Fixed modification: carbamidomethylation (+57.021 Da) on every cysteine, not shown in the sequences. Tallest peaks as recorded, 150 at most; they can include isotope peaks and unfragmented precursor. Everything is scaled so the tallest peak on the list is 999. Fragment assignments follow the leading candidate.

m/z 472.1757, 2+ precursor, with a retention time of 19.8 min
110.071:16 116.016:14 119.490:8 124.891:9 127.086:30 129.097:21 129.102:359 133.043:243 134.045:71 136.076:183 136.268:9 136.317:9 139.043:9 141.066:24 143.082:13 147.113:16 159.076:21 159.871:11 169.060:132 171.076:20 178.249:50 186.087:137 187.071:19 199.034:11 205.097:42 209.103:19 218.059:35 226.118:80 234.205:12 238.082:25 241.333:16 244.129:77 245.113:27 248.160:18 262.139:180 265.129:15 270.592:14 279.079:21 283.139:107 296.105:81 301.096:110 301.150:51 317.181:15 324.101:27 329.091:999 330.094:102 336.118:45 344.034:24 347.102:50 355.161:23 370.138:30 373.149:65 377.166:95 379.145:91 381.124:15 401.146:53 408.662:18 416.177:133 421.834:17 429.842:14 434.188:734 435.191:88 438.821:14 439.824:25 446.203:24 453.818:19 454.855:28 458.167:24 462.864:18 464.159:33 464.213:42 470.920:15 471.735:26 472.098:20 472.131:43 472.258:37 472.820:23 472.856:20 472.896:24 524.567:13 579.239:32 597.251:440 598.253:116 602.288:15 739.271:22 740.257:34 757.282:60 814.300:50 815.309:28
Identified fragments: 262.14 is y2 +KD | 377.17 is y3 +D | 434.19 is y4 +G | 597.25 is y5 +Y | 757.28 is y6 +C | 379.15 is y6++ | 814.30 is y7 +G | 187.07 is b2 +EG | 347.10 is b3 +C | 244.13 is y2-H2O | 245.11 is y2-NH3 | 416.18 is y4-H2O | 579.24 is y5-H2O | 739.27 is y6-H2O | 740.26 is y6-NH3 | 370.14 is y6-H2O++ | 169.06 is b2-H2O | 329.09 is b3-H2O | 159.08 is a2 | 218.06 is int. GC | 296.11 is int. CY-CO | 301.15 is int. GDK | 324.10 is int. CY | 336.12 is int. YGD | 381.12 is int. GCY | 464.21 is int. YGDK | 133.04 is imm. C(cam) | 136.08 is imm. Y | 134.05 is imm. C(cam) 13C | 330.09 is b3-H2O 13C | 435.19 is y4 13C | 598.25 is y5 13C | 815.31 is y7 13C
Proposed peptides:
  EGCYGDKD [secure]
PTMs: only the fixed ones | Calculated monoisotopic mass: 942.3389 Da | Precursor error: -2.2 ppm | Explained intensity: 70% | Bonds covered: 6 of 7 | From protein: Aggrecan core protein (ACAN, P16112) | Protein positions: 218-225 | Measured neutral mass: 942.337 Da

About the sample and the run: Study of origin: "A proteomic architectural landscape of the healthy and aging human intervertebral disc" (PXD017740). This one is from Homo sapiens. Protease for the digest: trypsin. Precursors were fragmented using HCD; instrument: Orbitrap Fusion Lumos.